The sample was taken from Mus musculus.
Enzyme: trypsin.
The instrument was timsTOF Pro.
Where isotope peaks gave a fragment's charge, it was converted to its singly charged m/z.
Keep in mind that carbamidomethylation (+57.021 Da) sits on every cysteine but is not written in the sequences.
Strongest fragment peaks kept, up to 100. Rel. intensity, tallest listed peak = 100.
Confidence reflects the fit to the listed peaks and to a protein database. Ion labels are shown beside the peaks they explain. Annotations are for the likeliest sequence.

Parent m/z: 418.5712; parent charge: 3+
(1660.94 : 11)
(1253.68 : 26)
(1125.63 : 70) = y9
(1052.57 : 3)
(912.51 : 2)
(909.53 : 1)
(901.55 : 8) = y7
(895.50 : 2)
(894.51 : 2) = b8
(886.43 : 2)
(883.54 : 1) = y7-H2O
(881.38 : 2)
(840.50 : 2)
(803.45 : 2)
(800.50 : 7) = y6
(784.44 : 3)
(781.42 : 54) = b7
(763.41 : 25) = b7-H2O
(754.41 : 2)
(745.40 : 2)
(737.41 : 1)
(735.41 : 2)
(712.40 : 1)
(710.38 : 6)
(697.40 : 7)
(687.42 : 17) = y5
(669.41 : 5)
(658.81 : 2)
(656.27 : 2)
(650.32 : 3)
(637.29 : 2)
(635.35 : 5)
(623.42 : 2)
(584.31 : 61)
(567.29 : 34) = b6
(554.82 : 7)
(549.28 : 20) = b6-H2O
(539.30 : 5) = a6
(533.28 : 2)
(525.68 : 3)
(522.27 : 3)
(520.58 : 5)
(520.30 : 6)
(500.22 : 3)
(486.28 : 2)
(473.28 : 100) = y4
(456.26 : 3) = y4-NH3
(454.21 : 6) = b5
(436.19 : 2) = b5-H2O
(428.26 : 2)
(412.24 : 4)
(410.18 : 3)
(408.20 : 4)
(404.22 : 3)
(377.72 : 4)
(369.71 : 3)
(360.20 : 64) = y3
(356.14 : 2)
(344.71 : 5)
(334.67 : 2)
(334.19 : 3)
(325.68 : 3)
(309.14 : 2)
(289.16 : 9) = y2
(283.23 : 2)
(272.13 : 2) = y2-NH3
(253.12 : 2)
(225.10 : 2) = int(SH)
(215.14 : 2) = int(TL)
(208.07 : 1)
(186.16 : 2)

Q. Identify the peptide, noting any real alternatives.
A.
- GASHTLK(hib)LANR (fairly confident)

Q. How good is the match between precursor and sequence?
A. A theoretical m/z of 418.5702 puts the error at +2.4 ppm.

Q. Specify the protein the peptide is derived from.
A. Leukocyte elastase inhibitor A (Serpinb1a, Q9D154), residues 81 to 91; it is shared, with other genes numbering 2.

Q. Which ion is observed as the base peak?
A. m/z 473.28 is assigned as y4, that is, the last 4 residues (LANR), charge 1+.

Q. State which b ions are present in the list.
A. b5, b6, b7 and b8.